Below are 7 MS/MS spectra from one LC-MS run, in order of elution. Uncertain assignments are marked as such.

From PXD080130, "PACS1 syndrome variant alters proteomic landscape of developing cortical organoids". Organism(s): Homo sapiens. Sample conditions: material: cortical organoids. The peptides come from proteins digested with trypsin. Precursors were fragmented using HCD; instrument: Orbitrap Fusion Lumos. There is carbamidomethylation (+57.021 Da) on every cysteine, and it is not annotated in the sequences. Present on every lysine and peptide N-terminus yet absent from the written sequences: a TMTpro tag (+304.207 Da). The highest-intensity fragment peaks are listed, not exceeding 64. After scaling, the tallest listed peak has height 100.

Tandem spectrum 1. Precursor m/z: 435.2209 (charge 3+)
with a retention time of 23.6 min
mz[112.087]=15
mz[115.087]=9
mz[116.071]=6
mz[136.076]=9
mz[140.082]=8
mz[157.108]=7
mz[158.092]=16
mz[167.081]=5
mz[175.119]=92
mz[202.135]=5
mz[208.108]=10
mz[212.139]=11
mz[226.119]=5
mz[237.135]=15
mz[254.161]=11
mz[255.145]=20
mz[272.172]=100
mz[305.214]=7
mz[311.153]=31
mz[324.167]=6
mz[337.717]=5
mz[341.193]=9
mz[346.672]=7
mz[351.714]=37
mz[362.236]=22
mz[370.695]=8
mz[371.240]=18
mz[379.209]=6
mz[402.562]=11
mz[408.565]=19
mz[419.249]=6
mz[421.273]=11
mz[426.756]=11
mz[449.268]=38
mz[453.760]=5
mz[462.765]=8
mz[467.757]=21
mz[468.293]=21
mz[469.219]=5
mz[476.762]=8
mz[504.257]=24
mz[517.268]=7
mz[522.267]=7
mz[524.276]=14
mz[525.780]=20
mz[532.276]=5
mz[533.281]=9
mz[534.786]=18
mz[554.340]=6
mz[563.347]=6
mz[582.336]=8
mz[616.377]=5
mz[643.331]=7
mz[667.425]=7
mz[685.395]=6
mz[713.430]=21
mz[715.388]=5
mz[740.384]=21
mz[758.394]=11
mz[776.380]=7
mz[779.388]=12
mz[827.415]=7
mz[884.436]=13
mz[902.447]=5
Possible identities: {"GSPRYS(+79.97)PR": "near certain, 99%"}
Observed mass: 1302.641 Da
Order not fixed by the main ion series: P3-R4, Y5-S6
Peaks accounted for: immonium R-NH3 (112.09); immonium Y (136.08); y1-H2O (157.11); y1-NH3 (158.09); y1 (175.12); y2-H2O (254.16); y2-NH3 (255.15); y2 (272.17); whole tag (305.21); y3-H3PO4 (341.19); b4 2+ (351.71); b1 (362.24); y6-H3PO4 2+ (379.21); precursor-H3PO4 3+ (402.56); a2 (421.27); b2 (449.27); b6-H3PO4 2+ (467.76); y4-H3PO4 (504.26); b4-NH3 (685.40)

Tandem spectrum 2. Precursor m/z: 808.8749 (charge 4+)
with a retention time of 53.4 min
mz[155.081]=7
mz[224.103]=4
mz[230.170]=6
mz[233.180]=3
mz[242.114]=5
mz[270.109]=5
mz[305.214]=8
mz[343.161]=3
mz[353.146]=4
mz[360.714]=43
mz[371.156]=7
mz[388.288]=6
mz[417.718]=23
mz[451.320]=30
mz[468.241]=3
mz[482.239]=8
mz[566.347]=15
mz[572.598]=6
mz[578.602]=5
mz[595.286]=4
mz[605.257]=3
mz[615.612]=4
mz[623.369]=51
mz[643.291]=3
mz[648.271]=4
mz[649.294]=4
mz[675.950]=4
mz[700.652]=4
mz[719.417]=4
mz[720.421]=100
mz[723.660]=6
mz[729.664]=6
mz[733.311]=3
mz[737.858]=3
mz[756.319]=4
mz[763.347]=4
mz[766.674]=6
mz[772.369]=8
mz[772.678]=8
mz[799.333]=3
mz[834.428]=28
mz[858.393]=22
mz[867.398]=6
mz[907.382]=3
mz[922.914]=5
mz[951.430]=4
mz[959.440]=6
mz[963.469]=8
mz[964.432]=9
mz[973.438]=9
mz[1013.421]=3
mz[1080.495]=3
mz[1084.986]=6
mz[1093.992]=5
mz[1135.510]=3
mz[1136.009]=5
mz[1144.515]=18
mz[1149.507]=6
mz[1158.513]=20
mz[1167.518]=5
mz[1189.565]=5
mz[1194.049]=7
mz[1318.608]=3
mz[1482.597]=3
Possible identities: {"REEDEPEERS(+79.97)GDETPGSEVPGDK": "near certain, 99%"}
Observed mass: 3231.470 Da
Order not fixed by the main ion series: R1-D4, P6-E7, S10-D12, T14-G16, S17-V19
Peaks accounted for: int. PG (155.08); int. PGS-H2O (224.10); int. PGS (242.11); int. PGD (270.11); whole tag (305.21); int. TPGS (343.16); y4 2+ (360.71); int. PGSE (371.16); b4 2+ (417.72); y1 (451.32); b5 2+ (482.24); y2 (566.35); b7 2+ (595.29); b12 3+ (605.26); y3 (623.37); b13 3+ (648.27); y4 (720.42); b16 3+ (733.31); b9 2+ (737.86); b10-H3PO4 2+ (772.37); b4 (834.43); b12-H3PO4 2+ (858.39); b12 2+ (907.38); b13-H3PO4 2+ (922.91); b5 (963.47); b14-H3PO4 2+ (973.44); b14-H2O 2+ (1013.42); b17-H3PO4 2+ (1093.99); y18 2+ (1135.51); y18 2+ isotope (1136.01); b18-H3PO4 2+ (1158.51); b7 (1189.57); b8 (1318.61)

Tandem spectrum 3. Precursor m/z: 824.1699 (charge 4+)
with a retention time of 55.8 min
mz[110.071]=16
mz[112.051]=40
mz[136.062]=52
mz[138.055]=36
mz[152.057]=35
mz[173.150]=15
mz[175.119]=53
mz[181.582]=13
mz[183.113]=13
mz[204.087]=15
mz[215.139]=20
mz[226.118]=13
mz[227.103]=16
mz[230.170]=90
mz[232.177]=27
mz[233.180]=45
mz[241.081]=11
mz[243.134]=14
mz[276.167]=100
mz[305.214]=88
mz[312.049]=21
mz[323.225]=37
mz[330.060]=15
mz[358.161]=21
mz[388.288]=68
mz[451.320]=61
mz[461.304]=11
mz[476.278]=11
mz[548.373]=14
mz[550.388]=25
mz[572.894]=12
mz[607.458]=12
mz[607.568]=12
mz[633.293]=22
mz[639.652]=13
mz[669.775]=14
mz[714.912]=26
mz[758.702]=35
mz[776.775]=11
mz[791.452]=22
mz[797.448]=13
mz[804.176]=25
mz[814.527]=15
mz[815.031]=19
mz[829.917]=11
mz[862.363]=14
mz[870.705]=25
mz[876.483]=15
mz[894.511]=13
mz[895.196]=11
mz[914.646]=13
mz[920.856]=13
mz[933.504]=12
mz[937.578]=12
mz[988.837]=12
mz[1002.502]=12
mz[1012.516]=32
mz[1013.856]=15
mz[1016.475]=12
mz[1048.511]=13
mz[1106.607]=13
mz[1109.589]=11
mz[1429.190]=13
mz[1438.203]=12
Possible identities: {"SGKNS(+79.97)QEDSEDSEDKDVK": "long shot, 30%", "S(+79.97)GKNSQEDSEDSEDKDVK": "long shot, 25%", "SGKNSQEDS(+79.97)EDSEDKDVK": "long shot, 5%"}
Localization is not certain.
Observed mass: 3292.650 Da
Peaks accounted for, assuming the first: whole tag (305.21); y1 (451.32); y2 (550.39); y7 2+ (714.91); y12 2+ (1002.50)

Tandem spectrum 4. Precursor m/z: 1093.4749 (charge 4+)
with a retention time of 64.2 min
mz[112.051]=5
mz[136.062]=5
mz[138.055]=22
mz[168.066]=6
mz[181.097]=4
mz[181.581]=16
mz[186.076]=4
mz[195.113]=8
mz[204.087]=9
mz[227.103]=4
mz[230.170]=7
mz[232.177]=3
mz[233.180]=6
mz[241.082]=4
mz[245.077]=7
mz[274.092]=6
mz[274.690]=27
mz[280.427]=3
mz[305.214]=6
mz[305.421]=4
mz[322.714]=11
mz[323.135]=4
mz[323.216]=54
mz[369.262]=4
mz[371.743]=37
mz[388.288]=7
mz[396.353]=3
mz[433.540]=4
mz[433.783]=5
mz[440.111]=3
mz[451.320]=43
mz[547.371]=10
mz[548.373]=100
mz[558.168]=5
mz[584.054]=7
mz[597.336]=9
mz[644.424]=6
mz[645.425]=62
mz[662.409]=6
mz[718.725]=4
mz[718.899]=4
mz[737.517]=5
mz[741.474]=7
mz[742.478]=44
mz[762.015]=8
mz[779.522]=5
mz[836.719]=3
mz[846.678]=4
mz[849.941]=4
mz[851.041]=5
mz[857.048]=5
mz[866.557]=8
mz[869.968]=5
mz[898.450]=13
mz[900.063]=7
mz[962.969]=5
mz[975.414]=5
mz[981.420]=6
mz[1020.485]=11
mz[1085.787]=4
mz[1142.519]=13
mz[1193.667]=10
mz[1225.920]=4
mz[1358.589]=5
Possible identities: {"KEPDDSRDEDEDEDESSEEDS(+79.97)EDEEPPPK": "toss-up, 60%", "KEPDDSRDEDEDEDES(+79.97)SEEDSEDEEPPPK": "long shot, 15%", "KEPDDSRDEDEDEDESS(+79.97)EEDSEDEEPPPK": "long shot, 15%"}
Localization is not certain.
Observed mass: 4369.870 Da
Peaks accounted for, assuming the first: int. PP (195.11); int. EP (227.10); int. DE (245.08); y2 2+ (274.69); whole tag (305.21); y3 2+ (323.22); b1 2+ (369.26); y4 2+ (371.74); b2 2+ (433.78); y1 (451.32); y2 (548.37); b5 2+ (597.34); y3 (645.43); b7 2+ (718.90); b1 (737.52); y4 (742.48); b14 3+ (762.02); b2 (866.56); b10 2+ (898.45); b11 2+ (962.97); b12 2+ (1020.49); b14 2+ (1142.52); b5 (1193.67); b18 2+ (1358.59)

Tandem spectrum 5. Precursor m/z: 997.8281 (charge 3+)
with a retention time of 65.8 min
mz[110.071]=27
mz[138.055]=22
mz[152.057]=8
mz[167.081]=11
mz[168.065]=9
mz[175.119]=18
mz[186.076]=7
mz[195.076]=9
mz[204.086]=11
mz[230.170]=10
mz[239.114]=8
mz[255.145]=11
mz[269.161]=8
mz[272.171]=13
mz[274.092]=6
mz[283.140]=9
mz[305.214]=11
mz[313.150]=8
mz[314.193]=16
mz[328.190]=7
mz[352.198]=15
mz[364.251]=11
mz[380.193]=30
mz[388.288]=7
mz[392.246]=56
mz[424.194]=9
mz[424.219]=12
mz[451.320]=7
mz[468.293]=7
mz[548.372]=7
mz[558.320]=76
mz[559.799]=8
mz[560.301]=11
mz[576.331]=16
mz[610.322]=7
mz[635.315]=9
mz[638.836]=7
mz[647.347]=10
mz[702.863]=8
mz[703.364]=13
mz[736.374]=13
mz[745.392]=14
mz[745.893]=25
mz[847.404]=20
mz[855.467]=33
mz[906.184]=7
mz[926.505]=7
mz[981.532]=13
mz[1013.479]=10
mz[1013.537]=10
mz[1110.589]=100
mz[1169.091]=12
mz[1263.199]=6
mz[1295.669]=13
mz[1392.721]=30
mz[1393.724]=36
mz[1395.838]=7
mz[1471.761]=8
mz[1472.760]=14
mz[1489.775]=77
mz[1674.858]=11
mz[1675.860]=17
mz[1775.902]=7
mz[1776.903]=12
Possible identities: {"SPSPPT(+79.97)QHTGQPPGQPSAPSQLSAPR": "toss-up, 50%", "SPS(+79.97)PPTQHTGQPPGQPSAPSQLSAPR": "toss-up, 45%"}
Localization is not certain.
Observed mass: 2990.462 Da
Peaks accounted for, assuming the first: immonium H (110.07); y1 (175.12); int. HT (239.11); y2-NH3 (255.15); y2 (272.17); int. GQP (283.14); whole tag (305.21); int. QPS (313.15); a1 (364.25); int. GQPP (380.19); b1 (392.25); int. QHTG (424.19); b3-H2O (558.32); b8-H3PO4 2+ (559.80); b8-H3PO4 2+ isotope (560.30); b3 (576.33); b9-H3PO4 2+ (610.32); b10-H3PO4 2+ (638.84); b11-H3PO4 2+ (702.86); b11-H3PO4 2+ isotope (703.36); y15 2+ (745.39); y15 2+ isotope (745.89); y8 (855.47); y9 (926.51); b7-H3PO4 (981.53); y10 (1013.54); y11 (1110.59); y13 (1295.67); y14 (1392.72); y14 isotope (1393.72); y15-H2O (1471.76); y15-NH3 (1472.76); y15 (1489.78); y17 (1674.86); y17 isotope (1675.86); y18 (1775.90); y18 isotope (1776.90)

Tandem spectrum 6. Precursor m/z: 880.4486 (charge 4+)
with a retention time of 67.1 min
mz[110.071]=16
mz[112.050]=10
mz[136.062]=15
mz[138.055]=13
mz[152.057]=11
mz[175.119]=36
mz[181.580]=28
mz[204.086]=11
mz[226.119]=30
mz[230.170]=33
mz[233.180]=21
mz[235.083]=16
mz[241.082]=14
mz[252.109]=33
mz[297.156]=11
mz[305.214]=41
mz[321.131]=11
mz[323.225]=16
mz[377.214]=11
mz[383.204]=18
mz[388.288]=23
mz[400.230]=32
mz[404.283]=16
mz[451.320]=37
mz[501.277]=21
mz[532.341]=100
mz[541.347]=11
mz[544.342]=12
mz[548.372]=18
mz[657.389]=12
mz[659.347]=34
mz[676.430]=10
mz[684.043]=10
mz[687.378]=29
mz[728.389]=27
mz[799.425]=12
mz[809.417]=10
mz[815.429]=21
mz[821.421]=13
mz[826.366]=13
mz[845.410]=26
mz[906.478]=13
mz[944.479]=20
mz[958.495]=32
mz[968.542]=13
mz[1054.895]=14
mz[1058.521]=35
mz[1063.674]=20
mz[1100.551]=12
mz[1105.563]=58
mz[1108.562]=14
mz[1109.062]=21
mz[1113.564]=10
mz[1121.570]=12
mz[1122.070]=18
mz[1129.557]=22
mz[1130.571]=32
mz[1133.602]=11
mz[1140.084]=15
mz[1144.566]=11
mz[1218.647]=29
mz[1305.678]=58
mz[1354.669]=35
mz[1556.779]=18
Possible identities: {"VKSGT(+79.97)PPRQGSITS(+79.97)PQANEQSVTPQR": "toss-up, 45%", "VKSGT(+79.97)PPRQGS(+79.97)ITSPQANEQSVTPQR": "long shot, 10%", "VKS(+79.97)GTPPRQGSITS(+79.97)PQANEQSVTPQR": "long shot, 10%", "VKSGT(+79.97)PPRQGSIT(+79.97)SPQANEQSVTPQR": "long shot, 5%"}
Localization is not certain.
Observed mass: 3517.765 Da
Peaks accounted for, assuming the first: y1 (175.12); int. PQA (297.16); whole tag (305.21); y3-NH3 (383.20); y3 (400.23); b1 (404.28); y4 (501.28); b5-H3PO4 2+ (532.34); y6 (687.38); y7 (815.43); y8 (944.48); y9 (1058.52); b5-H3PO4 (1063.67); y10 (1129.56); y21-H3PO4 2+ (1130.57); y12 (1354.67)

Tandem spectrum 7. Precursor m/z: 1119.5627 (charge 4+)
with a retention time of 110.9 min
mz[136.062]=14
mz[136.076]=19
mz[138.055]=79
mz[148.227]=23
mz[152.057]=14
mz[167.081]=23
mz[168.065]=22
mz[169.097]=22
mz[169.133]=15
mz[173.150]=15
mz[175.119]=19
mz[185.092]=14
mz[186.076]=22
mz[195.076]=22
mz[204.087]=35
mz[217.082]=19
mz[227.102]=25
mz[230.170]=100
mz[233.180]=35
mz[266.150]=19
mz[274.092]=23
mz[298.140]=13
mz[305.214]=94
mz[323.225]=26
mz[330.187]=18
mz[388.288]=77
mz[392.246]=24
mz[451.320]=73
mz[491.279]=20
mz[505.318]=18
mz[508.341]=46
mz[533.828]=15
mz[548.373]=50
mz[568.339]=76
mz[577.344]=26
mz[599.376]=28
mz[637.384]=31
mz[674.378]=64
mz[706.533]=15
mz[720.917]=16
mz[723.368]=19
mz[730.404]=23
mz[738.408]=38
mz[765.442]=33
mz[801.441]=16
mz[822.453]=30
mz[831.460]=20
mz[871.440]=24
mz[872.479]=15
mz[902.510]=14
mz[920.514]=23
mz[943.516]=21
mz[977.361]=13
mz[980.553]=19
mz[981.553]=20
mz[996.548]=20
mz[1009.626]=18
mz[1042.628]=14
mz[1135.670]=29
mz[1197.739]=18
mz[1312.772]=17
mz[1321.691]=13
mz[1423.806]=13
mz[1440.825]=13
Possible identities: {"SGKQGS(+79.97)PDQVS(+79.97)PVSEMTSTSLYQDKQEGK": "likely, 65%", "SGKQGS(+79.97)PDQVSPVS(+79.97)EMTSTSLYQDKQEGK": "long shot, 20%", "SGKQGS(+79.97)PDQVSPVSEMT(+79.97)STSLYQDKQEGK": "long shot, 10%"}
Localization is not certain.
Observed mass: 4474.222 Da
Peaks accounted for, assuming the first: immonium Y (136.08); whole tag (305.21); b1 (392.25); y1 (451.32); b4 2+ (505.32); y2 (508.34); b5 2+ (533.83); b6-H3PO4 2+ (568.34); y5 2+ (599.38); y3 (637.38); b8-H3PO4 2+ (674.38); y7 2+ (720.92); b8 2+ (723.37); b9-H3PO4 2+ (738.41); y4 (765.44); b11-H3PO4 2+ (871.44); y10 2+ (902.51); y12 2+ (996.55); b4 (1009.63); b6-H3PO4 (1135.67); y5 (1197.74); y6 (1312.77); y7-NH3 (1423.81); y7 (1440.83)